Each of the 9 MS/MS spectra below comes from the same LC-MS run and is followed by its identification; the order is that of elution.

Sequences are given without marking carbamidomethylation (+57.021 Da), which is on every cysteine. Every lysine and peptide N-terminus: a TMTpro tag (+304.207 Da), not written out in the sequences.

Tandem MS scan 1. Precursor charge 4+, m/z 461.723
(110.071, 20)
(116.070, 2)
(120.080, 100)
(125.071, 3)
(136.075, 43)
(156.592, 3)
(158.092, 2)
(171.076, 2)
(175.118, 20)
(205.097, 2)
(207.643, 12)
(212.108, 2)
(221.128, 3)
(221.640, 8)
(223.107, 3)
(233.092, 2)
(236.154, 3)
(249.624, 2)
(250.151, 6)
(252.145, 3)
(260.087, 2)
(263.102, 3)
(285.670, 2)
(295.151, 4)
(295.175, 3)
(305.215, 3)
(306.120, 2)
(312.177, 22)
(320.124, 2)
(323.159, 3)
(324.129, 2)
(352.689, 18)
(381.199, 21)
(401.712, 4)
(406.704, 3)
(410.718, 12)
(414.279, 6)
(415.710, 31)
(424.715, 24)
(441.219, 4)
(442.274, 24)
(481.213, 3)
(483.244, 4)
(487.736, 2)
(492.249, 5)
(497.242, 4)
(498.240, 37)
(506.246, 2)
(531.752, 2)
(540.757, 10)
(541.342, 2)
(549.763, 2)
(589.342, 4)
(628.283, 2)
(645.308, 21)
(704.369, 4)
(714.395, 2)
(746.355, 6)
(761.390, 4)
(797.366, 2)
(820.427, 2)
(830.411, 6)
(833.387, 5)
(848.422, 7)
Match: HFDGSYSTFGEHR
Est. probability: 99%
Peak identities: imm H at 110.07, imm F at 120.08, imm Y at 136.08, y2^2 at 156.59, y1-NH3 at 158.09, y1 at 175.12, int FG at 205.10, y3-H2O^2 at 212.11, b1^2 at 221.64, y4^2 at 249.62, int DGS at 260.09, int FD at 263.10, y2-NH3 at 295.15, b2^2 at 295.18, intact tag at 305.22, int GEH-H2O at 306.12, y2 at 312.18, int FDG at 320.12, y5^2 at 323.16, int GEH at 324.13, b3^2 at 352.69, b4^2 at 381.20, a1 at 414.28, b5-H2O^2 at 415.71, b5^2 at 424.72, y3 at 441.22, b1 at 442.27, y4-NH3 at 481.21, b6-H2O^2 at 497.24, y4 at 498.24, b6^2 at 506.25, b7-H2O^2 at 540.76, b7^2 at 549.76, b2 at 589.34, y5 at 645.31, b3 at 704.37, y6 at 746.36, b4 at 761.39, a5 at 820.43, b5-H2O at 830.41, y7 at 833.39, b5 at 848.42

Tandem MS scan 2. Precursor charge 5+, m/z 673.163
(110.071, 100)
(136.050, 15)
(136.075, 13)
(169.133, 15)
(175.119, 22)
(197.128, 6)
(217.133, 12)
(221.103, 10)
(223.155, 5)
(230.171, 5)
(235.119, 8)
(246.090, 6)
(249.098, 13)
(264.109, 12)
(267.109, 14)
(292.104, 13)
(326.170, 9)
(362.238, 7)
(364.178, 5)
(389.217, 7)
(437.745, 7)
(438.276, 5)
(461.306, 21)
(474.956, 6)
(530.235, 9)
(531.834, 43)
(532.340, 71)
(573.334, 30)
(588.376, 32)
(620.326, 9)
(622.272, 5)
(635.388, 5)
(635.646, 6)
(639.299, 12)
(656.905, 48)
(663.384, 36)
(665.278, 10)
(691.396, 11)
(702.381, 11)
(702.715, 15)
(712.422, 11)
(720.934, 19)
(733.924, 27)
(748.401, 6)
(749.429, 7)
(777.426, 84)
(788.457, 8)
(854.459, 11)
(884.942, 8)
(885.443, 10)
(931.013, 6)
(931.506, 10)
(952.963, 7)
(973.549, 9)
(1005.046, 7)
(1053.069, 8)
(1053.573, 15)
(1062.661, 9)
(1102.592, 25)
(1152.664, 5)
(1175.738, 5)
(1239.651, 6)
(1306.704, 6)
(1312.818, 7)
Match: GVAMNPVEHPFGGGNH(+15.99)QHIGKPSTIR
Est. probability: 90%
Close rivals: GVAMNPVEHP(+15.99)FGGGNHQHIGKPSTIR, probability 5%
The fragments leave the site open.
Peak identities (best match): imm H at 110.07, int PV-CO at 169.13, y1 at 175.12, int PV at 197.13, int HP at 235.12, int MN at 246.09, int EH-H2O at 249.10, int EH at 267.11, int PVE at 326.17, b1 at 362.24, y9^3 at 438.28, b2 at 461.31, int PFGGGN at 530.24, y7^2 at 531.83, b3 at 532.34, y5 at 573.33, y8^2 at 588.38, b9^2 at 620.33, a4 at 635.39, y9^2 at 656.91, b4 at 663.38, y10-NH3^2 at 712.42, y10^2 at 720.93, a5 at 749.43, b5 at 777.43, y11-H2O^2 at 788.46, b15^2 at 884.94, b15^2 M+1 at 885.44, y15-H2O^2 at 931.01, y15-NH3^2 at 931.51, b16-NH3^2 at 952.96, b7 at 973.55, y16-NH3^2 at 1005.05, y17-H2O^2 at 1053.07, y17-NH3^2 at 1053.57, y7 at 1062.66, b8 at 1102.59, y8 at 1175.74, b9 at 1239.65

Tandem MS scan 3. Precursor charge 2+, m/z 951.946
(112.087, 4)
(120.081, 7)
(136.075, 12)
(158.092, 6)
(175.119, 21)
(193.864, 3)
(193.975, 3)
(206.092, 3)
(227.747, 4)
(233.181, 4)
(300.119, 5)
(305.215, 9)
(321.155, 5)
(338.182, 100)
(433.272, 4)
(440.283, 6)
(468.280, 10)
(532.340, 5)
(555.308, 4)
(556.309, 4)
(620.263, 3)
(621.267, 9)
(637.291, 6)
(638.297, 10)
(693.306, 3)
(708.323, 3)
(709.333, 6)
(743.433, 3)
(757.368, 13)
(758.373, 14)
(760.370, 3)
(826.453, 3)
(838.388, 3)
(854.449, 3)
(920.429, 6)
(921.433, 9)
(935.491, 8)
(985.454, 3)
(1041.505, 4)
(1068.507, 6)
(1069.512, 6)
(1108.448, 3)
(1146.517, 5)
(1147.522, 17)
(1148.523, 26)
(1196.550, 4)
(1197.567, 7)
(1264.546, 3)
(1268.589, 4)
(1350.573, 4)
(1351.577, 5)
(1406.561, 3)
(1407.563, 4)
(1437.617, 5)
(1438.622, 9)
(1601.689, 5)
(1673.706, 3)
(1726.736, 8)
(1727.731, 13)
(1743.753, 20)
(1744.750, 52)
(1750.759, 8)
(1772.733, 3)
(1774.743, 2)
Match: YSSDYFQAPSDYR
Est. probability: 99%
Peak identities: imm R-NH3 at 112.09, imm F at 120.08, imm Y at 136.08, y1-NH3 at 158.09, y1 at 175.12, int PSD at 300.12, intact tag at 305.22, y2-NH3 at 321.16, y2 at 338.18, a1 at 440.28, b1 at 468.28, b2 at 555.31, y5-NH3 at 620.26, y5 at 637.29, y6 at 708.32, b4 at 757.37, b5 at 920.43, y9 at 1146.52

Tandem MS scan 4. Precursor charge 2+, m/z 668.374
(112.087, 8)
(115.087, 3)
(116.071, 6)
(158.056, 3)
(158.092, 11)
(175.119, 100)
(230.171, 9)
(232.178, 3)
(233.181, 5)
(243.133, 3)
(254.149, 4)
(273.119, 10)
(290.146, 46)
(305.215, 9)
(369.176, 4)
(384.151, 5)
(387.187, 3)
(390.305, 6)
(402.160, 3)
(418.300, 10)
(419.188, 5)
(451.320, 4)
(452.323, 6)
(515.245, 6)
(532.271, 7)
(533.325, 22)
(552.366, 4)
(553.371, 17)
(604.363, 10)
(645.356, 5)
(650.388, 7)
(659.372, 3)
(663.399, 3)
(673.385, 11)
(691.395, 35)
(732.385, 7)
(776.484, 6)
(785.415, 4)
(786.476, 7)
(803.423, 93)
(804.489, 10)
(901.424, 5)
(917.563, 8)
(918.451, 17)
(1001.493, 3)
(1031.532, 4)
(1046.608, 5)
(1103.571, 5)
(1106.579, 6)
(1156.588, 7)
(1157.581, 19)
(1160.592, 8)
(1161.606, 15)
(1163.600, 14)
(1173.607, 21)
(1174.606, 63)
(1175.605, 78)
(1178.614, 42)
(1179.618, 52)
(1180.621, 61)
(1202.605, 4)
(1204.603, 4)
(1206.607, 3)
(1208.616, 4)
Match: LDASILEDR
Est. probability: 99%
Peak identities: imm R-NH3 at 112.09, y1-NH3 at 158.09, y1 at 175.12, int LE at 243.13, y2-NH3 at 273.12, y2 at 290.15, intact tag at 305.22, int DASI at 387.19, a1 at 390.31, y3-NH3 at 402.16, b1 at 418.30, y3 at 419.19, y4-NH3 at 515.25, y4 at 532.27, b2 at 533.33, b3 at 604.36, y5 at 645.36, parent-H2O^2 at 659.37, a4 at 663.40, b4-H2O at 673.39, b4 at 691.40, y6 at 732.39, y7-H2O at 785.42, y7 at 803.42, y8-NH3 at 901.42, b6 at 917.56, y8 at 918.45, b7 at 1046.61

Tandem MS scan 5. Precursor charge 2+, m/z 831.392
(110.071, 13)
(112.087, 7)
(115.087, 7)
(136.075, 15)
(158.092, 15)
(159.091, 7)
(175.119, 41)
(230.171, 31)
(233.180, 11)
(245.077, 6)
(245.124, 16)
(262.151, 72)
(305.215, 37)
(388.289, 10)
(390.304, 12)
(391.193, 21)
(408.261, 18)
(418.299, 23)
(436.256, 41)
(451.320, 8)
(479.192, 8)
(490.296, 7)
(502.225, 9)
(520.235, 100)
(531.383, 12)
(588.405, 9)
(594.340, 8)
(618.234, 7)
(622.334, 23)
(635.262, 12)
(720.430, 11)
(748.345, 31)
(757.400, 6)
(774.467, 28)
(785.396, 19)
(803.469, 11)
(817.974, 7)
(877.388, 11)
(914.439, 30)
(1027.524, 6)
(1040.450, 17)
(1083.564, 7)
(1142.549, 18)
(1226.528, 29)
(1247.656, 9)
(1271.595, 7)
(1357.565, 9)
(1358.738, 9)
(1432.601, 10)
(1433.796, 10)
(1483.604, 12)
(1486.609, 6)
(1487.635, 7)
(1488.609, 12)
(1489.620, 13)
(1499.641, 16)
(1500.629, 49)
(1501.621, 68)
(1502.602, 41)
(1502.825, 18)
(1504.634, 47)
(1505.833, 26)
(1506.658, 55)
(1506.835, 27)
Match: MWYELDEESR
Est. probability: 99%
Peak identities: imm R-NH3 at 112.09, imm Y at 136.08, y1-NH3 at 158.09, imm W at 159.09, y1 at 175.12, int DE at 245.08, y2-NH3 at 245.12, y2 at 262.15, intact tag at 305.22, y3 at 391.19, a1 at 408.26, b1 at 436.26, int WYE at 479.19, y4-H2O at 502.23, y4 at 520.24, a2 at 594.34, y5-NH3 at 618.23, b2 at 622.33, y5 at 635.26, y6 at 748.35, a3 at 757.40, b3 at 785.40, y7 at 877.39, b4 at 914.44, b5 at 1027.52, y8 at 1040.45, b6 at 1142.55, y9 at 1226.53, b7 at 1271.60

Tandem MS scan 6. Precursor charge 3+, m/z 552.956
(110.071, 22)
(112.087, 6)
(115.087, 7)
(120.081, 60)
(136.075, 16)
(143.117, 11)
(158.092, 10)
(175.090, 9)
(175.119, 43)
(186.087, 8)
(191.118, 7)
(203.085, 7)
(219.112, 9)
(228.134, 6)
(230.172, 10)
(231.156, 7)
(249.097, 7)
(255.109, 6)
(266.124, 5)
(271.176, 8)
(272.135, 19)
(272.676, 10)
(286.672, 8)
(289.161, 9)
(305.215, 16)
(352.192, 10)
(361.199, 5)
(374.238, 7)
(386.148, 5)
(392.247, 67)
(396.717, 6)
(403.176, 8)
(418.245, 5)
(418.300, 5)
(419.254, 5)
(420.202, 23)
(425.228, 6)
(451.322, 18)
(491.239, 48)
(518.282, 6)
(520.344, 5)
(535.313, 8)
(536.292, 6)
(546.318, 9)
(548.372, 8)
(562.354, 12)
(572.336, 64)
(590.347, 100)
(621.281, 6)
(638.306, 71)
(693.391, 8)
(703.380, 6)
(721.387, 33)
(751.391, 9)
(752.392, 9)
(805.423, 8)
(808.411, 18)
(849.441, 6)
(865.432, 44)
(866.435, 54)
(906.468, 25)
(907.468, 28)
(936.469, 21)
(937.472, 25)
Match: SPTMAGGLFAMNR
Est. probability: 99%
Peak identities: imm R-NH3 at 112.09, imm F at 120.08, y1-NH3 at 158.09, int MA-CO at 175.09, y1 at 175.12, int AGG at 186.09, int FA-CO at 191.12, int MA at 203.09, int FA at 219.11, int GGL at 228.13, y2-NH3 at 272.14, y2 at 289.16, intact tag at 305.22, b1 at 392.25, y3-NH3 at 403.18, y3 at 420.20, y4 at 491.24, a3 at 562.35, b3-H2O at 572.34, b3 at 590.35, y5-NH3 at 621.28, y5 at 638.31, a4 at 693.39, b4-H2O at 703.38, b4 at 721.39, y6 at 751.39, y7 at 808.41, b6 at 849.44, y8 at 865.43, b7 at 906.47, b7 M+1 at 907.47, y9 at 936.47

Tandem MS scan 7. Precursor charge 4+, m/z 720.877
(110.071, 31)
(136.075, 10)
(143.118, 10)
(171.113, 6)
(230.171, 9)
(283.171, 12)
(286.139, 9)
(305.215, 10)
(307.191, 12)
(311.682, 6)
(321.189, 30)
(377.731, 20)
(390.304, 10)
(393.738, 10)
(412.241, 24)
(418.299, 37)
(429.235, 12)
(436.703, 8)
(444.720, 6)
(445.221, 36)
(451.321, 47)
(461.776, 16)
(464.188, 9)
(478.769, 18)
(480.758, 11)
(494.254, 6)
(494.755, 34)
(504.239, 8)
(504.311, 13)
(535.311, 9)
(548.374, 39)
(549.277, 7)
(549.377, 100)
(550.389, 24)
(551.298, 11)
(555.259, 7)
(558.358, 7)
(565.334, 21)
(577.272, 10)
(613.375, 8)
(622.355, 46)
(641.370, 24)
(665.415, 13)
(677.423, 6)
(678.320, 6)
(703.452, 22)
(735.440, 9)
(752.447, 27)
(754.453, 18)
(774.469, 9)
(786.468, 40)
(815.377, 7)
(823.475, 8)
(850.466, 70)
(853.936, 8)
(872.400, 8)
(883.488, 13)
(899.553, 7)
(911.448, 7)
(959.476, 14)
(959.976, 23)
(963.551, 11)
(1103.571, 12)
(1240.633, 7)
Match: IM(+15.99)GLDLPDGGHLTHGYMSDVK
Est. probability: 99%
Peak identities: imm H at 110.07, imm Y at 136.08, int GLD at 286.14, intact tag at 305.22, a1 at 390.30, b1 at 418.30, y1 at 451.32, int PDGGH at 464.19, y2 at 550.39, b3-CH4SO at 558.36, b2 at 565.33, int PDGGHL at 577.27, b3 at 622.36, y3 at 665.42, b4 at 735.44, y4 at 752.45, b5-CH4SO at 786.47, b5 at 850.47, y5 at 883.49, b6-CH4SO at 899.55, y15^2 at 959.48, y15^2 M+1 at 959.98, b6 at 963.55, y7 at 1103.57, y8 at 1240.63

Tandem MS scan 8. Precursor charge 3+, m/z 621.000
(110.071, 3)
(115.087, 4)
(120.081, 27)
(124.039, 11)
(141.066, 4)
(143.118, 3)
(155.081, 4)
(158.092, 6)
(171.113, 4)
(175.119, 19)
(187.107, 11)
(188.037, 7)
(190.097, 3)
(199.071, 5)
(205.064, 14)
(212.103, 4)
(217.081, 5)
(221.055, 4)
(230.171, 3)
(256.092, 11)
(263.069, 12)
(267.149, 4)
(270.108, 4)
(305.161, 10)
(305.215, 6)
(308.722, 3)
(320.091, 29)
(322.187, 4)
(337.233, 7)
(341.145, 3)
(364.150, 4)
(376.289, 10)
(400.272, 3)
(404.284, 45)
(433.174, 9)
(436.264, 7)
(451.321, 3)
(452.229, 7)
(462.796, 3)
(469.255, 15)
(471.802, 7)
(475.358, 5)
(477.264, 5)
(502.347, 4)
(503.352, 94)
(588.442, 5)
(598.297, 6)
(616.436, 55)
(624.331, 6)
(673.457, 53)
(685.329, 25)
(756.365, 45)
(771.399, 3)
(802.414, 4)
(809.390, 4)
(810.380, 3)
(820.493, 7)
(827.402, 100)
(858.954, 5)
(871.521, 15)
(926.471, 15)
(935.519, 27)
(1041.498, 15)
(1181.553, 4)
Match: VVIGM(+15.99)DVAASEFFR
Est. probability: 99%
Peak identities: imm F at 120.08, int IG-CO at 143.12, y1-NH3 at 158.09, int IG at 171.11, y1 at 175.12, int SE-H2O at 199.07, int GM(+15.99) at 205.06, int SE at 217.08, int M(+15.99)D at 263.07, y2-NH3 at 305.16, intact tag at 305.22, int GM(+15.99)D at 320.09, y2 at 322.19, int SEF at 364.15, a1 at 376.29, b1 at 404.28, int IGM(+15.99)D at 433.17, y3-NH3 at 452.23, y3 at 469.26, a2 at 475.36, b2 at 503.35, a3 at 588.44, y4 at 598.30, b3 at 616.44, b4 at 673.46, y5 at 685.33, y6 at 756.37, y7-H2O at 809.39, y7-NH3 at 810.38, b5 at 820.49, y7 at 827.40, b6-CH4SO at 871.52, y8 at 926.47, b6 at 935.52, y9 at 1041.50, y11-CH4SO at 1181.55

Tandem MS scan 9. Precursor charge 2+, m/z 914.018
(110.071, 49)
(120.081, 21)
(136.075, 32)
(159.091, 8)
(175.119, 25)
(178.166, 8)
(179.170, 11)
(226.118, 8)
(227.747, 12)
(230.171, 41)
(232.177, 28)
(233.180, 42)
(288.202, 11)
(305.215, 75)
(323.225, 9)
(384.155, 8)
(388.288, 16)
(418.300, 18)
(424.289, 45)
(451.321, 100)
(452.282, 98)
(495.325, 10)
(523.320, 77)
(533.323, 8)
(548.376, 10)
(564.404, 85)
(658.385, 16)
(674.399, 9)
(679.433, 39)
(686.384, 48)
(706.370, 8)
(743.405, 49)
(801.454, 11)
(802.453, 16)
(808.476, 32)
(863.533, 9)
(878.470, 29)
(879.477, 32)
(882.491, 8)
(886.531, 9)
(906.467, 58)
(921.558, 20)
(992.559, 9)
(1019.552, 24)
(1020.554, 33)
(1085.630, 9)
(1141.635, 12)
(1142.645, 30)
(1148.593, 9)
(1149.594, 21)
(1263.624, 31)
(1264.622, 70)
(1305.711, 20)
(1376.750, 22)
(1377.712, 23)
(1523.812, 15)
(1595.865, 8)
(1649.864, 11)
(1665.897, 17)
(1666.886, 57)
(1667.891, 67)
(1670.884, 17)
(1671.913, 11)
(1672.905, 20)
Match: FAYGYIEDLK
Est. probability: 99%
Peak identities: imm F at 120.08, imm Y at 136.08, intact tag at 305.22, int YGY at 384.16, a1 at 424.29, y1 at 451.32, b1 at 452.28, a2 at 495.33, b2 at 523.32, y2 at 564.40, a3 at 658.39, y3 at 679.43, b3 at 686.38, b4 at 743.41, y4 at 808.48, a5 at 878.47, a5 M+1 at 879.48, b5 at 906.47, y5 at 921.56, b6 at 1019.55, y7 at 1141.64, b7 at 1148.59, b8 at 1263.62

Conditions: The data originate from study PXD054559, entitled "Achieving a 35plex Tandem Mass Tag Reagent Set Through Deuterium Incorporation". The material is from Homo sapiens. Experimental condition: material: cells. Digestion of the proteins employed trypsin. Fragmentation technique: HCD.